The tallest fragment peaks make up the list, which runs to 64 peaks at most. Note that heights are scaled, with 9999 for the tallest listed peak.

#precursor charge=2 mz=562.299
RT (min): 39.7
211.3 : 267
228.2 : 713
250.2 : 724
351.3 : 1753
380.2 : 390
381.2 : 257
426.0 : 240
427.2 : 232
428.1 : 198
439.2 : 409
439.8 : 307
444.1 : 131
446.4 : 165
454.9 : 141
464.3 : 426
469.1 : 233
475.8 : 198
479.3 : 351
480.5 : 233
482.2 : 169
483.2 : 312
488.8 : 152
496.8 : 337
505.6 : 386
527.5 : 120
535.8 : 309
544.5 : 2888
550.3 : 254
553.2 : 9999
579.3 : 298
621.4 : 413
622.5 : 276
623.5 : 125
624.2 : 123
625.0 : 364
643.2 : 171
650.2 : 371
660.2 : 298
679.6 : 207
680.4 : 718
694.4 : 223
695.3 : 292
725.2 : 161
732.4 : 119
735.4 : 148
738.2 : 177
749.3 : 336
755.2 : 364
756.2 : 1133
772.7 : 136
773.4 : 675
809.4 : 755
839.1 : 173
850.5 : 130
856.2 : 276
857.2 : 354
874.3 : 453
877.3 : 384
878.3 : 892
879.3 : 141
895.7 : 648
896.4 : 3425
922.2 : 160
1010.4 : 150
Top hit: LNSETDITPK[+6.0201]
Probability correct: 99%
Modifications: a heavy SILAC label on K10; Theoretical neutral mass: 1122.5864 Da; Matched intensity: 57%; Bonds covered: 7 of 9; Order not fixed by the main ion series: L1-N2, P9-K10
Interpreted peaks:
- 228.2: b2+
- 250.2: y2+
- 351.3: y3+
- 464.3: y4+
- 553.2: prec-H2O++
- 579.3: y5+
- 660.2: b6+
- 680.4: y6+
- 756.2: b7-NH3+
- 773.4: b7+
- 809.4: y7+
- 874.3: b8+
- 896.4: y8+

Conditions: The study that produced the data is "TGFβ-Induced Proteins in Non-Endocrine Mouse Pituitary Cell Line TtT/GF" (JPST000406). The specimen is from Mus musculus. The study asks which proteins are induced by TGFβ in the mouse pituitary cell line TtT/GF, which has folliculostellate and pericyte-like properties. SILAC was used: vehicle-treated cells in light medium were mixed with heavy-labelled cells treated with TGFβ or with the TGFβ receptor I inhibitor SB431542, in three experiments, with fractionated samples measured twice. Sample details: strain: TtT/GF; material: cultured cells; silac mix: vehicle (light) and TGFβ (heavy); fraction: fraction 3. The proteins underwent trypsin digestion. MS/MS acquired on LTQ Orbitrap. Fragment m/z values are accurate only to about 0.5.